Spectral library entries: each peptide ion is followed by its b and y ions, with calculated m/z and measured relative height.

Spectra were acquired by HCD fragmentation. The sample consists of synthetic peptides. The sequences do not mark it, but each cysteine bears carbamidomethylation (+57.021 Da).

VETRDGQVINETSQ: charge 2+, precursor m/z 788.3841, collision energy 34
```text
(147.076 100) y1+
(229.118 10) b2+
(234.108 97) y2+
(330.166 1) b3+
(335.156 20) y3+
(393.691 8) b7++
(443.225 10) b8++
(464.199 3) y4+
(486.267 8) b4+
(499.767 2) b9++
(556.788 4) b10++
(578.242 4) y5+
(601.294 9) b5+
(621.310 10) b11++
(658.315 7) b6+
(671.833 1) b12++
(691.326 1) y6+
(786.374 45) b7+
(885.442 71) b8+
(998.527 56) b9+
(1112.569 25) b10+
(1241.612 31) b11+
(1246.602 1) y11+
(1342.660 12) b12+
(1347.650 5) y12+
(1429.692 6) b13+
```

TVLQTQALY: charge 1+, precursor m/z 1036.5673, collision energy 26
```text
(182.081 2) y1+
(201.123 16) b2+
(295.165 2) y2+
(314.207 12) b3+
(366.202 3) y3+
(442.266 26) b4+
(494.261 15) y4+
(543.314 27) b5+
(595.309 16) y5+
(671.372 26) b6+
(723.367 10) y6+
(742.409 100) b7+
(836.451 14) y7+
(855.493 41) b8+
```

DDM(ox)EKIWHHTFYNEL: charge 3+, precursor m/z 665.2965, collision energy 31
```text
(132.102 99) y1+
(231.061 10) b2+
(261.145 3) y2+
(375.187 3) y3+
(378.097 17) b3+
(507.139 15) b4+
(604.761 11) b9++
(623.786 4) y9++
(635.234 5) b5+
(655.285 40) b10++
(728.819 68) b11++
(748.318 20) b6+
(810.351 51) b12++
(867.372 100) b13++
(931.894 49) b14++
(934.398 6) b7+
(1071.456 11) b8+
(1208.515 6) b9+
```

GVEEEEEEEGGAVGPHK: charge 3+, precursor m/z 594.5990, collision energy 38
```text
(147.113 19) y1+
(157.097 22) b2+
(219.627 2) y4++
(269.161 5) y5++
(284.172 22) y2+
(286.140 12) b3+
(333.190 3) y7++
(361.701 9) y8++
(381.224 34) y3+
(415.182 6) b4+
(426.222 3) y9++
(438.246 100) y4+
(490.743 3) y10++
(537.314 43) y5+
(544.225 5) b5+
(608.352 18) y6+
(619.786 2) y12++
(665.373 23) y7+
(673.268 3) b6+
(722.394 81) y8+
(802.310 3) b7+
(851.437 38) y9+
(980.480 23) y10+
(1109.522 11) y11+
(1238.565 5) y12+
```

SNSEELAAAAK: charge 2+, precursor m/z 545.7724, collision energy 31
```text
(147.113 37) y1+
(202.082 29) b2+
(216.134 9) y5++
(218.150 35) y2+
(289.114 5) b3+
(289.187 31) y3+
(360.224 33) y4+
(418.157 5) b4+
(431.261 51) y5+
(445.235 41) y9++
(544.345 49) y6+
(673.388 100) y7+
(731.321 7) b7+
(802.430 69) y8+
(889.463 49) y9+
```

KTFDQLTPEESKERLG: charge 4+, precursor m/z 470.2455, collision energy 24
```text
(230.150 1) b2+
(310.656 2) b5++
(345.201 3) y6++
(348.849 8) y9+++
(367.198 1) b6++
(377.218 1) b3+
(382.531 3) y10+++
(409.722 2) y7++
(417.721 10) b7++
(466.248 11) b8++
(474.243 5) y8++
(492.245 6) b4+
(522.770 100) y9++
(573.293 37) y10++
(620.304 14) b5+
(629.836 8) y11++
(689.394 1) y6+
(733.388 8) b6+
(818.437 3) y7+
(834.436 1) b7+
(947.479 1) y8+
```

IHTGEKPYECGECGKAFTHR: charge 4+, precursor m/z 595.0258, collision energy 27
```text
(175.119 6) y1+
(251.150 35) b2+
(352.198 5) b3+
(488.743 5) y8++
(538.262 2) b5+
(560.294 3) y4+
(571.249 9) y14+++
(581.775 4) y10++
(631.331 9) y5+
(661.790 6) y11++
(675.968 13) y17+++
(709.651 100) y18+++
(726.311 8) y12++
(755.337 6) y19+++
(781.324 2) b13++
(807.843 4) y13++
(856.369 17) y14++
```

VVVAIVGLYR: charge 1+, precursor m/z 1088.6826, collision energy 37
```text
(175.119 86) y1+
(199.144 53) b2+
(298.213 64) b3+
(369.250 100) b4+
(482.334 22) b5+
```

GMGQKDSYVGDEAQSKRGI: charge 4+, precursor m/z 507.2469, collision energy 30
```text
(132.102 3) y1+
(189.069 5) b2+
(189.123 4) y2+
(345.224 4) y3+
(374.149 1) b4+
(380.227 8) y7++
(387.207 3) y11+++
(444.749 13) y8++
(473.319 3) y4+
(502.262 14) y9++
(530.773 100) y10++
(551.613 8) y15+++
(560.352 11) y5+
(580.307 37) y11++
(613.306 33) y17+++
(661.839 8) y12++
(688.410 10) y6+
(704.303 11) b7+
(759.447 7) y7+
(762.868 9) y14++
(826.916 7) y15++
(867.367 21) b8+
(1060.538 5) y10+
```